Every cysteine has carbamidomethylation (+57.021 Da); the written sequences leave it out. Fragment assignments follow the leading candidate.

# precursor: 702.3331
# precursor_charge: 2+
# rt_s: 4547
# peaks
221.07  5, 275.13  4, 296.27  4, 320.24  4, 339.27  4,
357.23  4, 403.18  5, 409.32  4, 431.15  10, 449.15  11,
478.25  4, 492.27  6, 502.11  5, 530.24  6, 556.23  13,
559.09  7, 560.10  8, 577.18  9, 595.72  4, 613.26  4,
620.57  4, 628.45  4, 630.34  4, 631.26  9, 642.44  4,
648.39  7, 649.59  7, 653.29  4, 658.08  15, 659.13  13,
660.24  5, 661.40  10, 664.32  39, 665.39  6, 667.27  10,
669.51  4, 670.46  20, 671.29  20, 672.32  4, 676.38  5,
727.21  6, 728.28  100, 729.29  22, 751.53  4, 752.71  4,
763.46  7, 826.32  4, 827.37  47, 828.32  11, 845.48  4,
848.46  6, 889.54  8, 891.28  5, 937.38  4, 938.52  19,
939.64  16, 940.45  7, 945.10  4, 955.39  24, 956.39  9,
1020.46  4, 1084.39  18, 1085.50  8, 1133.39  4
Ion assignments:
m/z 409.32: y3 +IDR[+6.0201]
m/z 556.23: y4 +M[+15.9949]
m/z 671.29: y5 +D
m/z 728.28: y6 +G
m/z 827.37: y7 +V
m/z 955.39: y8 +Q
m/z 478.25: y8++
m/z 1084.39: y9 +E
m/z 221.07: b2 +YG
m/z 320.24: b3 +V
m/z 449.15: b4 +E
m/z 577.18: b5 +Q
m/z 676.38: b6 +V
m/z 848.46: b8 +GD
m/z 653.29: y5-H2O
m/z 937.38: y8-H2O
m/z 431.15: b4-H2O
m/z 560.10: b5-NH3
m/z 672.32: y5 isotope
m/z 729.29: y6 isotope
m/z 828.32: y7 isotope
m/z 956.39: y8 isotope
m/z 1085.50: y9 isotope
Putative peptide: YGVEQVGDM[+15.9949]IDR[+6.0201]
Conf.: 0.99
Next best: none
Modifications: oxidation on M9 and a heavy SILAC label on R12
Bond coverage: 8 of 11
Observed mass: 1402.652 Da

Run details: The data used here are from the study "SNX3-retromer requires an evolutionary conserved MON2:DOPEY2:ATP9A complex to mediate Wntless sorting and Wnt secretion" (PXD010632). The sample derives from Homo sapiens. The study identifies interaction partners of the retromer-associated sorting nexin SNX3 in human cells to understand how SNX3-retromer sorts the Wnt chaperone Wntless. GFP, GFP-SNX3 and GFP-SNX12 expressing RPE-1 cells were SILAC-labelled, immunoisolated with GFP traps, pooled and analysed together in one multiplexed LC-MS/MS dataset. Conditions of this sample: strain: RPE-1; material: cell lysate; extract: GFP nanotrap immunoprecipitation; silac channels: GFP (light), GFP-SNX3 (medium), GFP-SNX12 (heavy). The digestion used trypsin. For these measurements the instrument was LTQ Orbitrap Velos and fragmentation was done by CID. Fragment m/z values are accurate only to about 0.5.